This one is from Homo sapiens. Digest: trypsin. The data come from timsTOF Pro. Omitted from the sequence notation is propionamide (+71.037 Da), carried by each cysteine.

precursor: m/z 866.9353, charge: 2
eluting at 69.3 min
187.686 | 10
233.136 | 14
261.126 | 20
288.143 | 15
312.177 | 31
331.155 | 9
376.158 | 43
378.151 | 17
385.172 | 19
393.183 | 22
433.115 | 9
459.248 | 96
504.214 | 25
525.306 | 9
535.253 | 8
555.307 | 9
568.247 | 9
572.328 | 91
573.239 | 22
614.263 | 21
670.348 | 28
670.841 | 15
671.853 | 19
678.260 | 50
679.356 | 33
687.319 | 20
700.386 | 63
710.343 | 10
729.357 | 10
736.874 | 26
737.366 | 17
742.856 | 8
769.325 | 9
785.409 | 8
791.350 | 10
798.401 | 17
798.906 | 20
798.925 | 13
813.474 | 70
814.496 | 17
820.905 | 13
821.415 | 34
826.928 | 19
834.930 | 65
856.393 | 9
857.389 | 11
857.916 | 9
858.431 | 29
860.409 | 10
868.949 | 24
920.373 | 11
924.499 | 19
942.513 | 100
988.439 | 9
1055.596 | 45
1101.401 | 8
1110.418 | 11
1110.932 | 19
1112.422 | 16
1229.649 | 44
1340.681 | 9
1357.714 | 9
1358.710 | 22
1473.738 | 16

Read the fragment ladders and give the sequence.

At charge 2+, a precursor m/z of 866.9353 gives a neutral mass of 1731.856 Da.

y-ion ladder, read starting at the C-terminus, from H2O plus a proton (19.018):
y2 312.177: +293.159 = possibly H + R
y3 459.248: +147.071 = F
y4 572.328: +113.080 = L/I
y5 700.386: +128.058 = Q
y6 813.474: +113.088 = L/I
y7 942.513: +129.039 = E
y8 1055.596: +113.083 = L/I
y9 1229.649: +174.053 = C(+71.04)
y10 1357.714: +128.065 = Q
Difference between MH+ and the last y ion: 375.15 = a stretch that the mass alone does not identify

Take a proton (1.007) as the start and read the b series from the N-terminus:
b2 261.126: +260.119 = possibly L/I + M(+15.99), or P + Y
b3 376.158: +115.032 = D
b4 504.214: +128.056 = Q
b5 678.260: +174.046 = C(+71.04)
b6 791.350: +113.090 = L/I
b7 920.373: +129.023 = E

Sequence with mass gaps: <260.119>DQCLELQLF<293.159>. Each L may be isoleucine.

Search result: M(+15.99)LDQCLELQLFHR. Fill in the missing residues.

260.119: M(+15.99)L, 260.119 by calculation
293.159: HR, 293.160 by calculation
Calculated mass 1731.844 Da; observed 1731.856 Da.

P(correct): 99%
Peaks accounted for: {"233.136": "a2", "261.126": "b2", "312.177": "y2", "376.158": "b3", "459.248": "y3", "504.214": "b4", "555.307": "y4-NH3", "572.328": "y4", "614.263": "b5-CH4SO", "670.348": "y10-H2O^2+", "670.841": "y10-NH3^2+", "678.260": "b5", "679.356": "y10^2+", "700.386": "y5", "736.874": "y11^2+", "791.350": "b6", "813.474": "y6", "834.930": "prec-CH4SO^2+", "856.393": "b7-CH4SO", "857.916": "prec-H2O^2+", "858.431": "prec-NH3^2+", "920.373": "b7", "924.499": "y7-H2O", "942.513": "y7", "1055.596": "y8", "1229.649": "y9", "1340.681": "y10-NH3", "1357.714": "y10"}